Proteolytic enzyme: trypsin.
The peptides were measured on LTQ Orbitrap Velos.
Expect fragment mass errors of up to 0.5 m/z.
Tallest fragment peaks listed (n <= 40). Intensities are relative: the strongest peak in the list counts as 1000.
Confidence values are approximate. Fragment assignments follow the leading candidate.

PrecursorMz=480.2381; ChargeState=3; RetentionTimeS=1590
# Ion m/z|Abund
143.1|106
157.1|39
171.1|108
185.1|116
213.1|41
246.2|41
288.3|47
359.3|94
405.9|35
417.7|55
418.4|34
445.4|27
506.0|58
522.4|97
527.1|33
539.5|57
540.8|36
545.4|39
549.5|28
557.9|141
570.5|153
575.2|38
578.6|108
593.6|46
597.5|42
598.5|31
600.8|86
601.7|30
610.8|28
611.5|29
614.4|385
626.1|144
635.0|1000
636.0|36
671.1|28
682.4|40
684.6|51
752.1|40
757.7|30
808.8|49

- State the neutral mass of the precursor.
  It is 1437.692 Da, since (m/z − 1.00728) × 3 gives that value.

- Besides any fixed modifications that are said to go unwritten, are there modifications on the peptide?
  Affirmative: carbamidomethylation on C8.

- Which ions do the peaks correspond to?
  143.1 = a2 | 157.1 = y1-H2O | 171.1 = b2 | 246.2 = y2 | 359.3 = y3 | 405.9 = y6++ | 506.0 = y8++ | 522.4 = y4 | 540.8 = b9++ | 570.5 = y9++ | 597.5 = b10++ | 626.1 = y10-H2O++ | 635.0 = y10++ | 682.4 = y5

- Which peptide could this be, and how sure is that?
  AVEEAEKC[+57.0215]YLAR
Estimated confidence: high, 99%

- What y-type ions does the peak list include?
  y2, y3, y4, y5, y6, y8, y9 and y10.

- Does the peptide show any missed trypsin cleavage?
  Count: 1. Location: after K7.